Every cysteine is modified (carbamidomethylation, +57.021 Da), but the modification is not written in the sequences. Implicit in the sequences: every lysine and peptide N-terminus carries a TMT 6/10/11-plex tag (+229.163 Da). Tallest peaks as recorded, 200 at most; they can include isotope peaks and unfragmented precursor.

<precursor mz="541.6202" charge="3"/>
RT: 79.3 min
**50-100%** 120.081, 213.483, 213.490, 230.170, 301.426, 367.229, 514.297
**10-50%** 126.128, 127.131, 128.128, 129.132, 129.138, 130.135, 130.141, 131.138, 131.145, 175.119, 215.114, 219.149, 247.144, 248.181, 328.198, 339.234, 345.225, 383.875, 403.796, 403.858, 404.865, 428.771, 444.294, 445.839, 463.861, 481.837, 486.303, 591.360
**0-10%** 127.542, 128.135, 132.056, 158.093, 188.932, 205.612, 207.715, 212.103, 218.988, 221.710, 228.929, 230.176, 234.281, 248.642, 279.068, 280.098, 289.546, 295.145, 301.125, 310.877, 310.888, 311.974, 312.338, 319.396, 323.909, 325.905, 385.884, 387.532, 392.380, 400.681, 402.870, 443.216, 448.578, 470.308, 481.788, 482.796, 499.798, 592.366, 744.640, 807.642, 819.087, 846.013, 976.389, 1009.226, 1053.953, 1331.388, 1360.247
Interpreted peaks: imm F at 120.081, tag reporter at 126.128, tag reporter at 127.131, tag reporter at 128.128, tag reporter at 128.135, tag reporter at 129.132, tag reporter at 129.138, tag reporter at 130.135, tag reporter at 130.141, tag reporter at 131.138, tag reporter at 131.145, y1-NH3 at 158.093, y1 at 175.119, y2-NH3 at 215.114, tag ion at 230.170, y3-NH3 at 328.198, a1 at 339.234, y3 at 345.225, b1 at 367.229, b5(2+) at 443.216, y4 at 444.294, a2 at 486.303, b2 at 514.297, y5 at 591.360, y5 13C at 592.366
Top hit: HFPNCFFVLGR (prob. 99%)
Modifications: only the fixed ones; Elemental formula: C74[13C]4H112N19[15N]O16S; Precursor mass error: -0.2 ppm; Intensity explained: 47%; Cleavages seen: 7 of 10; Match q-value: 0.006; Source protein: E3 ubiquitin-protein ligase XIAP (Xiap, Q60989); Observed mass: 1621.839 Da; Order taken from the database: P3-C5, L9-G10

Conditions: Sample: Mus musculus. Conditions of this sample: run type: fraction series; material: hippocampus; time: 12 months of age; extract: RIPA-insoluble fraction (8 M urea, 2% SDS); tmt mix: wild type and N40K transgenic; fraction: 34. The proteins had been digested by trypsin. Measured on Q Exactive HF (HCD).